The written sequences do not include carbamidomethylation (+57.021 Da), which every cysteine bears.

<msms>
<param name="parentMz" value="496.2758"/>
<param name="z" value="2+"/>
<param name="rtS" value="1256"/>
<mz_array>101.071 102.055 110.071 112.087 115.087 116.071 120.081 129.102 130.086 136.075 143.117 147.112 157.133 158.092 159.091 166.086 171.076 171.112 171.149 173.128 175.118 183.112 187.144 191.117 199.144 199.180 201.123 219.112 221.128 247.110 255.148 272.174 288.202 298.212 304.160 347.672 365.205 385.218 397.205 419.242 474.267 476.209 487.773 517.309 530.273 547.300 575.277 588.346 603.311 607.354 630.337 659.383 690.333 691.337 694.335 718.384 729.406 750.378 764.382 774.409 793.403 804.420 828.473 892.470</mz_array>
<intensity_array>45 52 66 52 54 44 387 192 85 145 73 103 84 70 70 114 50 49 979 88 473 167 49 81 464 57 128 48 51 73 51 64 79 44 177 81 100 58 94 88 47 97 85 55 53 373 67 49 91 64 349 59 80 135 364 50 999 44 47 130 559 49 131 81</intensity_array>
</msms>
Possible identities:
1) VVVM(+15.99)QMIR, probability 0.99
Modified residues: oxidation on M4
Molecular formula: C42H78N12O11S2
Calculated mass: 990.5354 Da
Precursor error: +1.6 ppm
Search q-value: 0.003
Observed mass: 990.537 Da
Peak labels:
175.118	y1
288.202	y2
419.242	y3
547.300	y4
694.335	y5
347.672	y5(2+)
793.403	y6
397.205	y6(2+)
892.470	y7
199.144	b2
298.212	b3
158.092	y1-17
530.273	y4-17
630.337	y5-64
729.406	y6-64
365.205	y6-64(2+)
828.473	y7-64
171.149	a2
247.110	internal VM(+15.99)
101.071	imm(Q)
112.087	imm(R-17)

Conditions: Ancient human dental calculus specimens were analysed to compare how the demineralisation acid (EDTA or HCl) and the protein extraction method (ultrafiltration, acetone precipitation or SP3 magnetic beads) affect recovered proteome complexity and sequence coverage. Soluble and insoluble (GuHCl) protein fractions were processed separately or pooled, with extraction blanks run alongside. Recorded for this sample: organism: Homo sapiens; material: ancient dental calculus; protein fraction: insoluble (GuHCl). The digesting enzyme was trypsin.